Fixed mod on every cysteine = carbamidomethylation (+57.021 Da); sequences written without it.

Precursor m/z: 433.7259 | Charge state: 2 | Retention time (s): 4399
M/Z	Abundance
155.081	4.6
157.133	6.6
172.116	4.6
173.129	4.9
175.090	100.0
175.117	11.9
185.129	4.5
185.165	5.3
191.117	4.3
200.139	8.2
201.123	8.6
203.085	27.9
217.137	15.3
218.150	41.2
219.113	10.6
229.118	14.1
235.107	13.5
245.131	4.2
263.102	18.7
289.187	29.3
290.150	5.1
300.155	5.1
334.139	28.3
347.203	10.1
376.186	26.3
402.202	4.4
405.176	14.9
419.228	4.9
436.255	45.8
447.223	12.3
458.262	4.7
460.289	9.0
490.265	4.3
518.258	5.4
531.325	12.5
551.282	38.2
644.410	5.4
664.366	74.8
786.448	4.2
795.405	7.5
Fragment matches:
  175.090 a2
  191.117 int FA-CO
  200.139 y2-H2O
  201.123 y2-NH3
  203.085 b2
  217.137 int ML-CO
  218.150 y2
  219.113 int FA
  229.118 int LD
  235.107 int DF-CO
  245.131 int ML
  263.102 int DF
  289.187 y3
  290.150 int FAA
  334.139 int DFA
  376.186 int LDF
  405.176 int DFAA
  419.228 y4-NH3
  436.255 y4
  447.223 int LDFA
  551.282 y5
  664.366 y6
  795.405 y7
Possible sequences:
1. AMLDFAAK (0.99)
Mods: none
Molecular formula: C39H63N9O11S
Bonds covered: 6 of 7
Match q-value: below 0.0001
Protein: Alkylhydroperoxidase AhpD family core domain protein (SPO3757, Q5LM06)
Neutral mass: 865.437 Da
Probable co-eluting peptide: SLKEPVLAIATR (3+), giving y1 175.117, y3 347.203, b4 458.262, y4 460.289, y5 531.325, y6 644.410

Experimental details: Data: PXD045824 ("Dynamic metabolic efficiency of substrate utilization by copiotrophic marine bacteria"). Species in the dataset: Alteromonas macleodii and Ruegeria pomeroyi DSS-3. Sample details: strain: DSS-3; material: cells; medium: glucose + acetate. Protein cleavage by trypsin. The mass spectrometer was Orbitrap Fusion.